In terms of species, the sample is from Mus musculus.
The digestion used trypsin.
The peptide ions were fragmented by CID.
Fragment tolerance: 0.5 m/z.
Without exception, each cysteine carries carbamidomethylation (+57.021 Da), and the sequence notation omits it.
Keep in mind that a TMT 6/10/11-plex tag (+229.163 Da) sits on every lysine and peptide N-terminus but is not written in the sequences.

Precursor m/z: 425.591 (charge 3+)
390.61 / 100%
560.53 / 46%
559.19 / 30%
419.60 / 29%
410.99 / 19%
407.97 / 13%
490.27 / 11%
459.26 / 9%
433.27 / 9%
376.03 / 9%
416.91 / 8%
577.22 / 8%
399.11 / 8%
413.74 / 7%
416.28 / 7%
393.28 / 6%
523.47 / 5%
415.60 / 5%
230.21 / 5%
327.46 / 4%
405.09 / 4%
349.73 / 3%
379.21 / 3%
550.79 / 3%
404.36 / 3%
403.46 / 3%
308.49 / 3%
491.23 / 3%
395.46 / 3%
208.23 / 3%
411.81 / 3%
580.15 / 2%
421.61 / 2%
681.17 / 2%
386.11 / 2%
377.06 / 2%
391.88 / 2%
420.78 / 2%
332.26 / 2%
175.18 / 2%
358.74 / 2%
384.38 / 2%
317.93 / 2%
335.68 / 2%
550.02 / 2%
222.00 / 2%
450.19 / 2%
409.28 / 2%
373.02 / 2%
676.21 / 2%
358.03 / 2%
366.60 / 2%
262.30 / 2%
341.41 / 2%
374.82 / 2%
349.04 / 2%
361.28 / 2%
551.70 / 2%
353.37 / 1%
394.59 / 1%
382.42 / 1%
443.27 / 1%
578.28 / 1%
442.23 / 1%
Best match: RGPGTSGGK
Chance of being right: 99%
Modified residues: only the fixed ones
Chemical formula: C48[13C]8H97N15[15N]2O16
Intensity explained: 24%
Bond coverage: 6 of 8
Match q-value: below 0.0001
Protein match: WAS/WASL-interacting protein family member 3 (Wipf3, P0C7L0)
Precursor neutral mass: 1273.751 Da
Residues the ladder does not order: P3-T5
Ion assignments: y1 +K at 376.03, y2 +G at 433.27, y3 +G at 490.27, y4 +S at 577.22, y7++ +PGT at 416.91, b1 +R at 386.11, b5++ at 349.73, b6++ +S at 393.28, y7-H2O++ or y7-NH3++ at 407.97, precursor-H2O+++ at 419.60, y1 isotope at 377.06, y3 isotope at 491.23, y4 isotope at 578.28